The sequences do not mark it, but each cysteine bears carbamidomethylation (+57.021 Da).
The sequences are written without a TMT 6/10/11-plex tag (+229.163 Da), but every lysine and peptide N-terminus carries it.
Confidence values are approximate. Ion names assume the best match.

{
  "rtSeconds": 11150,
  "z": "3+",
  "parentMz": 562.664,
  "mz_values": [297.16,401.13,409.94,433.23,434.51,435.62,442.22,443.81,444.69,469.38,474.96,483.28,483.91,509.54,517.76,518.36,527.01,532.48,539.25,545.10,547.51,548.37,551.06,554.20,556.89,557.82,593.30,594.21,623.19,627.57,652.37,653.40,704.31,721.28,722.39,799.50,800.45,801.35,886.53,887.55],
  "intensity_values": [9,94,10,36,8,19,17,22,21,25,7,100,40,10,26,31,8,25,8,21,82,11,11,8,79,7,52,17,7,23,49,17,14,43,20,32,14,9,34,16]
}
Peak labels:
mz,ion
433.23,y2 +GK
593.30,y3 +C
297.16,y3²⁺
721.28,y4 +Q
409.94,y5²⁺ +P
517.76,y7²⁺ +FS(-h2o)
623.19,y9²⁺ +PL
442.22,b2 +VI
539.25,b3 +P
652.37,b4 +L
799.50,b5 +F
483.28,b7²⁺ +S(-h2o)P
547.51,b8²⁺ +Q
627.57,b9²⁺ +C
704.31,y4-NH3
556.89,p-H2O³⁺
594.21,y3 M+1
653.40,b4 M+1
722.39,y4 M+1
800.45,b5 M+1
Interpretation: VIPLFS(-h2o)PQCGK, leaning
Measured neutral mass: 1684.970 Da

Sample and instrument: Species of origin: Rattus norvegicus. Experimental condition: strain: Han Wistar (RjHan:WI); time: 12 weeks on diet; diet: CDAA and CSAA animals mixed in one TMT plex. Digest: trypsin. The peptide ions were fragmented by CID; the mass spectrometer was Orbitrap Fusion Lumos. MS2 resolution: low (0.5 m/z tolerance).